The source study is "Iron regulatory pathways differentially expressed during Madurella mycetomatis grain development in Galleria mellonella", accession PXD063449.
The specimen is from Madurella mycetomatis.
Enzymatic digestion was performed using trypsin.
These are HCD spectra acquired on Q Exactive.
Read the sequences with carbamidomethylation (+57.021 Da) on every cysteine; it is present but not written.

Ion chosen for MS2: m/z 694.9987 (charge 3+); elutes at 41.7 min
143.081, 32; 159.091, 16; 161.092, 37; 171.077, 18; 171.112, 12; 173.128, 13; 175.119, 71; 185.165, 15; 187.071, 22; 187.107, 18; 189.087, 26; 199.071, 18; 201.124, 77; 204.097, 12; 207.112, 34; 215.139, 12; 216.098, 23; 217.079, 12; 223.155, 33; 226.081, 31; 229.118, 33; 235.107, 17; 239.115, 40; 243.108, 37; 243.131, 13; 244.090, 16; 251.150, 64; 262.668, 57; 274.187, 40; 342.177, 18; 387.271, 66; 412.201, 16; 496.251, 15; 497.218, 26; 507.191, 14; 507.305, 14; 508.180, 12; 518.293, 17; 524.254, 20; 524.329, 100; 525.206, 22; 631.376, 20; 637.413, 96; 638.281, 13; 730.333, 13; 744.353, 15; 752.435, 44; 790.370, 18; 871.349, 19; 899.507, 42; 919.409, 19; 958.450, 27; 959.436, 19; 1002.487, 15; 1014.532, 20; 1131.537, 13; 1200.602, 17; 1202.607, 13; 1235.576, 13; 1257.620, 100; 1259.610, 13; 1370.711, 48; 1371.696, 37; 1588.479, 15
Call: STNGDTHLGGEDFDIHLVR
Chance of being right: 0.99
Modifications: none | Elemental formula: C88H135N27O32 | Explained intensity: 64% | Observed mass: 2081.974 Da
Annotated peaks: 1257.62 y11, 524.33 y4, 637.41 y5, 201.12 internal-DI-CO, 175.12 y1, 387.27 y3, 251.15 internal-HL, 262.67 y4++, 1370.71 y12, 752.44 y6, 899.51 y7, 239.12 internal-TH, 274.19 y2, 161.09 a2, 229.12 internal-DI, 223.16 internal-HL-CO, 226.08 internal-GGE-H2O, 189.09 b2, 216.10 internal-TN, 187.07 internal-GE, 1014.53 y8, 171.08 b2-H2O, 199.07 internal-DT-H2O, 1200.60 y10, 244.09 internal-GGE, 507.31 y4-NH3, 217.08 internal-DT, 171.11 internal-LG